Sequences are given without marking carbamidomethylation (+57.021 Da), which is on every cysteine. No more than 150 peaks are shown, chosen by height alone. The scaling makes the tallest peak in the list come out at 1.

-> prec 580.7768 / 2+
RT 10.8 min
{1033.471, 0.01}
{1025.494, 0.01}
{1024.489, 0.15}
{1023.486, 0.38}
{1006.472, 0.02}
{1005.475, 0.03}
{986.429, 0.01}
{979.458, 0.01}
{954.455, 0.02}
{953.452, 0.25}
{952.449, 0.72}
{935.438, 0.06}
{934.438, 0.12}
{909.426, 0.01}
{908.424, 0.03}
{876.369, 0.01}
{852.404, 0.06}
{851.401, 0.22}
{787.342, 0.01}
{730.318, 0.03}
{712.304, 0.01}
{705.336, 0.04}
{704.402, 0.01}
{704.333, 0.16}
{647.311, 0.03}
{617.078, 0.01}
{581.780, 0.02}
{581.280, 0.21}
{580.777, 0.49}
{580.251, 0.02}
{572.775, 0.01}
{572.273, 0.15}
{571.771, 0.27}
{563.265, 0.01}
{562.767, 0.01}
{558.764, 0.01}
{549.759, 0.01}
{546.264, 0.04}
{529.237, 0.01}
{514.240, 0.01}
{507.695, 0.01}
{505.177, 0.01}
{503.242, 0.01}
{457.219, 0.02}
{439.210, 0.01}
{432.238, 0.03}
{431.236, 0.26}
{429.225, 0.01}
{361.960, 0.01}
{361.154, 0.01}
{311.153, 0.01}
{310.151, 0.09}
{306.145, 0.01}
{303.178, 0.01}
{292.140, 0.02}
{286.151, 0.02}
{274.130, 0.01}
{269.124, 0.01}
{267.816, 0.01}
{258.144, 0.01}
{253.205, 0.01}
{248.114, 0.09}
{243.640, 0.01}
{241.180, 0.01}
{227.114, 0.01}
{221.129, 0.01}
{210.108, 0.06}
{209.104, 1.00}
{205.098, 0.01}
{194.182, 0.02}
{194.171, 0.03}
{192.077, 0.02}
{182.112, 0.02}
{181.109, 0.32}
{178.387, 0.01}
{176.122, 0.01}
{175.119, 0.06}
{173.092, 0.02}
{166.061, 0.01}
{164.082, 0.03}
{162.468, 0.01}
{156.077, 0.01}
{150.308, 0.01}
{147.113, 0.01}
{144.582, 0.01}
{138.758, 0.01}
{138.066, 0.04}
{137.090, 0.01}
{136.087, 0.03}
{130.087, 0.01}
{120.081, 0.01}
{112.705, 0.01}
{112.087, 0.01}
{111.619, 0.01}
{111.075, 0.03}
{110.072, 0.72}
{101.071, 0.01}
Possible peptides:
#1 HATFGTN(+0.98)GAQR - 99%
Molecular formula: C48H73N17O17
Intensity explained: 93%
Cleavages seen: 10 of 10
Source protein: Histidine-rich glycoprotein (HRG, P04196)
Residues: 329-339
Labelled peaks: immonium Q at 101.071 | immonium H at 110.072 | immonium H iso1 at 111.075 | immonium R-NH3 at 112.087 | immonium F at 120.081 | internal-AT at 173.092 | y1 at 175.119 | y1 iso1 at 176.122 | a2 at 181.109 | a2 iso1 at 182.112 | internal-FG at 205.098 | b2 at 209.104 | b2 iso1 at 210.108 | y2-NH3 at 286.151 | b3-H2O at 292.140 | y2 at 303.178 | internal-TFG at 306.145 | b3 at 310.151 | b3 iso1 at 311.153 | a4 at 429.225 | y4 at 431.236 | y4 iso1 at 432.238 | b4-H2O at 439.210 | b4 at 457.219 | y10-H2O(2+) at 503.242 | b5 at 514.240 | y5-NH3 at 529.237 | y5 at 546.264 | parent-H2O(2+) at 571.771 | parent-H2O(2+) iso1 at 572.273 | parent-H2O(2+) iso2 at 572.775 | parent(2+) at 580.777 | parent(2+) iso1 at 581.280 | parent(2+) iso2 at 581.780 | y6 at 647.311 | y7 at 704.333 | y7 iso1 at 705.336 | b7-H2O at 712.304 | b7 at 730.318 | b8 at 787.342 | y8 at 851.401 | y8 iso1 at 852.404 | y9-H2O at 934.438 | y9-H2O iso1 at 935.438 | y9 at 952.449 | y9 iso1 at 953.452 | y9 iso2 at 954.455 | b10 at 986.429 | y10-H2O at 1005.475 | y10-H2O iso1 at 1006.472 | y10 at 1023.486 | y10 iso1 at 1024.489 | y10 iso2 at 1025.494

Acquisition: The sample was prepared from Homo sapiens. Sample details: material: blood plasma. Peptides were fragmented with HCD.